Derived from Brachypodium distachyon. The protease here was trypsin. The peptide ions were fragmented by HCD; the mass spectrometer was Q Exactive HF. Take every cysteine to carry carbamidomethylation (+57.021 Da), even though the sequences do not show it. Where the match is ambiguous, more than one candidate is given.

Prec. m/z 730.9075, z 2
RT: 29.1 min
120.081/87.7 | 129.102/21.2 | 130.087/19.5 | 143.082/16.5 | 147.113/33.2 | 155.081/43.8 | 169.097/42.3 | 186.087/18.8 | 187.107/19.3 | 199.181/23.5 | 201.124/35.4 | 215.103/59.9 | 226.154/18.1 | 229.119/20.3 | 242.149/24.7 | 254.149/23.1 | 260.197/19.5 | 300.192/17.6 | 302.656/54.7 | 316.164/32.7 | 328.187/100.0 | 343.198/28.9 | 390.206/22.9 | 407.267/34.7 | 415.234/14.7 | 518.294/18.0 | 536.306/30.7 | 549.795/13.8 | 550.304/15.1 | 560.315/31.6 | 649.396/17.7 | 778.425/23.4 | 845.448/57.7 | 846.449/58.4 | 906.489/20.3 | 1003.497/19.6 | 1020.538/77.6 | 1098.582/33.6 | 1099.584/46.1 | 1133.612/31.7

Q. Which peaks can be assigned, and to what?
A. imm. F 120.081, y1-H2O 129.102, y1-NH3 130.087, y1 147.113, a2 187.107, internal-DL-CO 201.124, b2 215.103, internal-DL 229.119, y2 260.197, a3 300.192, b3 328.187, y3 407.267, y4-H2O 518.294, y4 536.306, y5 649.396, y6 778.425, y7 906.489, y8-NH3 1003.497, y8 1020.538, y9 1133.612

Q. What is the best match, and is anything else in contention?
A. VDLLNQEIEFLK, probability 99%

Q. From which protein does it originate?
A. Keratin, type II cytoskeletal 2 epidermal (KRT2, P35908, Homo sapiens), residues 303 to 314.